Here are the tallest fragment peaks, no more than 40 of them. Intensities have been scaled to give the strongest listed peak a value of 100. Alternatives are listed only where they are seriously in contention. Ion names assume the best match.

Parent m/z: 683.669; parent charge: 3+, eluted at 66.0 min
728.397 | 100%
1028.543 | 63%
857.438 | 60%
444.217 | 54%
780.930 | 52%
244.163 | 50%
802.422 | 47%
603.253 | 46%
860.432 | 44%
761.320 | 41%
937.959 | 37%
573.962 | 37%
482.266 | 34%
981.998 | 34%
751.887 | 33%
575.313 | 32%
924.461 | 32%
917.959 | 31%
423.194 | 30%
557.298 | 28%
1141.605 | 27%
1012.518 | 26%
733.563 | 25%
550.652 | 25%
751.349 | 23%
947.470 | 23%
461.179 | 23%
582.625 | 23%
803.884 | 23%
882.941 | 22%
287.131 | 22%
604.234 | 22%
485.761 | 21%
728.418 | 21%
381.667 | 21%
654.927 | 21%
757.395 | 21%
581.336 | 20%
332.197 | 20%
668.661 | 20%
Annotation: 244.163 y2 | 482.266 y4 | 581.336 y5 | 728.418 y6 | 857.438 y7 | 1028.543 y8 | 1141.605 y9 | 287.131 b4 | 761.320 b9
Peptide: SAGAC[+57.0215]TAAAFLK[+43.0058]EFVTHPK
Match confidence: about even, 40%
Alternative assignments: other (about even, 60%)
Neutral mass: 2047.985 Da

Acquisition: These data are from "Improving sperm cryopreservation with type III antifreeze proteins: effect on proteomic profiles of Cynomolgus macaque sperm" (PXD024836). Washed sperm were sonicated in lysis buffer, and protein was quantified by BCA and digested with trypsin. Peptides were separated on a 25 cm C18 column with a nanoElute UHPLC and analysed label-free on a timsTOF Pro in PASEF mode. Experimental condition: organism: Macaca fascicularis; material: sperm. Protease: trypsin. Source instrument: timsTOF Pro.